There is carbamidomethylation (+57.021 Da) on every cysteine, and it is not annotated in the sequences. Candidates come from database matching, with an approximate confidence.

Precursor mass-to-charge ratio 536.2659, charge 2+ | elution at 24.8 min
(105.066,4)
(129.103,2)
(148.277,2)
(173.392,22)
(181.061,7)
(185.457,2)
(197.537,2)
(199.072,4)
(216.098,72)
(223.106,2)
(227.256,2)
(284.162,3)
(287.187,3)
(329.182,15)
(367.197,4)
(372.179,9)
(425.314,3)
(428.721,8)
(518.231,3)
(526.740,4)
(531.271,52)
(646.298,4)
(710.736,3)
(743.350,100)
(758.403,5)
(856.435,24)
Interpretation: SQLPDPAGMR (0.90)
PTMs: none
Formula: C44H74N14O15S
Monoisotopic mass: 1070.5179 Da
Error: -0.6 ppm
Neutral mass: 1070.517 Da
Residues whose order the peaks leave open: S1-Q2, P6-R10
Assignments:
- 531.271: y5
- 646.298: y6
- 743.350: y7
- 372.179: y7++
- 856.435: y8
- 428.721: y8++
- 216.098: b2
- 329.182: b3
- 199.072: b2-NH3

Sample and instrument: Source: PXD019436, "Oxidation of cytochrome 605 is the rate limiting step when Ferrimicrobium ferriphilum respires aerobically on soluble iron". The sample derives from Ferrimicrobium acidiphilum DSM 19497. Sample conditions: run type: fraction series; strain: DSM 19497; material: cells; fraction: basic reverse phase fraction 06. Enzyme: trypsin. Instrument and fragmentation method: Orbitrap Fusion, HCD.